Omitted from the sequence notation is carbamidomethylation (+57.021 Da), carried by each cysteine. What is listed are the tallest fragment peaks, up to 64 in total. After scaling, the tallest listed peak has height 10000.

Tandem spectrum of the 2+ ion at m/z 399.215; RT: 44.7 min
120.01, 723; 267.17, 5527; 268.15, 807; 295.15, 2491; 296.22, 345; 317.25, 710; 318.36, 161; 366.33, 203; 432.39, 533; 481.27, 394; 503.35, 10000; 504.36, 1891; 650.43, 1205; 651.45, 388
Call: FFADLGK
Match probability: 99%
Theoretical neutral mass: 796.4119 Da
Share of listed intensity explained: 90%
Bonds covered: 4 of 6
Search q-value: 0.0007
Order taken from the database: L5-K7
Fragment matches:
y(3) +LGK: 317.25
y(4) +D: 432.39
y(5) +A: 503.35
y(6) +F: 650.43
b(2) +FF: 295.15
b(3) +A: 366.33
b(4) +D: 481.27
a(2): 267.17
y(5) M+1: 504.36

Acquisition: The sample comes from Euglena gracilis. Recorded for this sample: strain: Z1; medium: Hutner's medium; material: flagellar fraction. Proteolysis was carried out with trypsin. Fragmentation: CID; instrument: LTQ Orbitrap Velos. Fragment tolerance: 0.5 m/z.